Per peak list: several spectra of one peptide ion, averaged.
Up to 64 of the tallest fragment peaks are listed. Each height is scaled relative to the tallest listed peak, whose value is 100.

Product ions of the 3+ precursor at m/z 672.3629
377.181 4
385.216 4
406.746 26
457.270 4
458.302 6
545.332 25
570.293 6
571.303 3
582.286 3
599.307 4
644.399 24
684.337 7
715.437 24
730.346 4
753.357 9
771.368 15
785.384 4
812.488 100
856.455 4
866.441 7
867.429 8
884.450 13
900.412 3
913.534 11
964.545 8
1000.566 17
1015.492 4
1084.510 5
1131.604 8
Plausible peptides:
1. VWVGQNSLMSTPAVSAVIR | near certain
Formula: C89H147N25O26S | Calculated mass: 2014.0670 Da | Stretches of unproven order: V1-V3, G4-Q5, A16-R19
Fragment annotation:
377.181 4 n/a
385.216 4 b3
406.746 26 y8++
457.270 4 y9++
458.302 6 y4
545.332 25 y5
570.293 6 b5
571.303 3 b5 isotope
582.286 3 n/a
599.307 4 n/a
644.399 24 y6
684.337 7 b6
715.437 24 y7
730.346 4 n/a
753.357 9 b7-H2O
771.368 15 b7
785.384 4 n/a
812.488 100 y8
856.455 4 y17-H2O++
866.441 7 b8-H2O
867.429 8 b8-NH3
884.450 13 b8
900.412 3 n/a
913.534 11 y9
964.545 8 n/a
1000.566 17 y10
1015.492 4 b9
1084.510 5 b10-H2O
1131.604 8 y11

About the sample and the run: Source organism: Zea mays. Which fragmentation method? CID.